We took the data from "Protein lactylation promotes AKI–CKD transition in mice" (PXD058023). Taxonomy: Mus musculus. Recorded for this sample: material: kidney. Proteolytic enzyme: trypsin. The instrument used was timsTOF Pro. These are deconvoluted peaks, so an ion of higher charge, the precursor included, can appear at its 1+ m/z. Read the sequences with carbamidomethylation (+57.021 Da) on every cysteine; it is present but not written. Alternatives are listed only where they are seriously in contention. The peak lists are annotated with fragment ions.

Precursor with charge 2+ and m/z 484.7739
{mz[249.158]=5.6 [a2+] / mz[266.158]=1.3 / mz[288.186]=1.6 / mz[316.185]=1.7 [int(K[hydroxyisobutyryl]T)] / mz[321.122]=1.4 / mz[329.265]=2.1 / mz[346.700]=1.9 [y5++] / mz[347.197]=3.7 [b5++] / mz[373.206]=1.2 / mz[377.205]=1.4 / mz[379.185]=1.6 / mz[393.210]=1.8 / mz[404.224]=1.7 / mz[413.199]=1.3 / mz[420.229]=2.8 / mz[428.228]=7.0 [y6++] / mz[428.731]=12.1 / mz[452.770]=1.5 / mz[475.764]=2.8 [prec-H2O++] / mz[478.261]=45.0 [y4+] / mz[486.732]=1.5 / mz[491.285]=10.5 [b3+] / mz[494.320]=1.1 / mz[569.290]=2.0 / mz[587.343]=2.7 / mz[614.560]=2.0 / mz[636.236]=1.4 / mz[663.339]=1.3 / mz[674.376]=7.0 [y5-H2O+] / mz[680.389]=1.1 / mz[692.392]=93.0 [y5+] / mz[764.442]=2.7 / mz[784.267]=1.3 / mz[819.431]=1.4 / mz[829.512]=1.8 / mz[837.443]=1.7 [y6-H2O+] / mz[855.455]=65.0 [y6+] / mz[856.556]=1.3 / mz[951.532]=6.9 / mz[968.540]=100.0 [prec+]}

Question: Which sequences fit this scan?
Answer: IYK[hydroxyisobutyryl]TTTR, 90%

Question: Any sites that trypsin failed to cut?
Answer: None.

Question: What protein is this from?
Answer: CAAX prenyl protease 1 homolog (Zmpste24, Q80W54), residues 44 to 50.

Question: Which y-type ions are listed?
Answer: y4, y5 and y6.

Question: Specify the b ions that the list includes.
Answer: b3 and b5.